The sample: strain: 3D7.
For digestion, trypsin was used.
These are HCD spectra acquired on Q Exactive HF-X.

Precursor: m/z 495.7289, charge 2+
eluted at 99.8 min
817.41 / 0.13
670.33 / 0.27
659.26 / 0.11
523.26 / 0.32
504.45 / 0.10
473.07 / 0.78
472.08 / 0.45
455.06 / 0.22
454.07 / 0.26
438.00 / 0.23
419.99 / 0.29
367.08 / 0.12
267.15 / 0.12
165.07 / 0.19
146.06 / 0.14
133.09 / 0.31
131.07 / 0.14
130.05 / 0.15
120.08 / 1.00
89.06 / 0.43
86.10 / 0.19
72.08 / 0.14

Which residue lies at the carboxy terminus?
Arginine [R].

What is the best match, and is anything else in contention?
[+42.0106]-MFFNFSR (prob. 98%)

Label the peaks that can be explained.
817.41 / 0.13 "y6"
670.33 / 0.27 "y5"
659.26 / 0.11 "none"
523.26 / 0.32 "y4"
504.45 / 0.10 "none"
473.07 / 0.78 "none"
472.08 / 0.45 "none"
455.06 / 0.22 "none"
454.07 / 0.26 "none"
438.00 / 0.23 "none"
419.99 / 0.29 "none"
367.08 / 0.12 "none"
267.15 / 0.12 "none"
165.07 / 0.19 "none"
146.06 / 0.14 "a1"
133.09 / 0.31 "none"
131.07 / 0.14 "none"
130.05 / 0.15 "none"
120.08 / 1.00 "Imm-F"
89.06 / 0.43 "none"
86.10 / 0.19 "none"
72.08 / 0.14 "none"